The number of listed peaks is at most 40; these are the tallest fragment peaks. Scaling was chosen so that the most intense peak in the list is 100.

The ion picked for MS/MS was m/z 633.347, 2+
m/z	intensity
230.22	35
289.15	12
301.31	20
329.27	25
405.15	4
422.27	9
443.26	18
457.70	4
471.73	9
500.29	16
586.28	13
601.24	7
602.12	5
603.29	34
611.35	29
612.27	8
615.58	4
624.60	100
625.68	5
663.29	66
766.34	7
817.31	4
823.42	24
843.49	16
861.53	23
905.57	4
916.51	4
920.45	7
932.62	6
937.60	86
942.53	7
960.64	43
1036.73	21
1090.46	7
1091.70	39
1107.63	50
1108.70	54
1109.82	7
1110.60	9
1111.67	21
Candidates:
1) [TMT6plex]-VNGYPTVMR (near certain)
Elemental formula: C53[13C]4H93N14[15N]O15S
Calculated mass: 1264.6801 Da
Explained intensity: 66%
Bond coverage: 7 of 8
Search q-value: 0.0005
Protein match: protein disulfide-isomerase (PAPYR_2003, A0ABQ8UVN5)
Position in protein: 458-466
Species: Paratrimastix pyriformis
Measured neutral mass: 1264.679 Da
Order taken from the database: P5-T6
Matched peaks:
  289.15 y2-NH3
  301.31 a1
  329.27 b1
  405.15 y3
  443.26 b2
  500.29 b3
  586.28 y5-NH3
  603.29 y5
  624.60 precursor-H2O++
  663.29 b4
  766.34 y6
  823.42 y7
  843.49 b6-H2O
  861.53 b6
  920.45 y8-NH3
  932.62 a7
  937.60 y8
  942.53 b7-H2O
  960.64 b7
  1091.70 b8

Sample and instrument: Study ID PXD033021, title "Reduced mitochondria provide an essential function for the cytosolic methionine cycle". The material is from Paratrimastix pyriformis. The sample: material: cells; tmt channels: differential centrifugation subcellular fractions (LOPIT). Enzymatic digestion was performed using trypsin. The instrument in this experiment was Orbitrap Fusion; ions were fragmented by CID. Fragment m/z values are accurate only to about 0.5.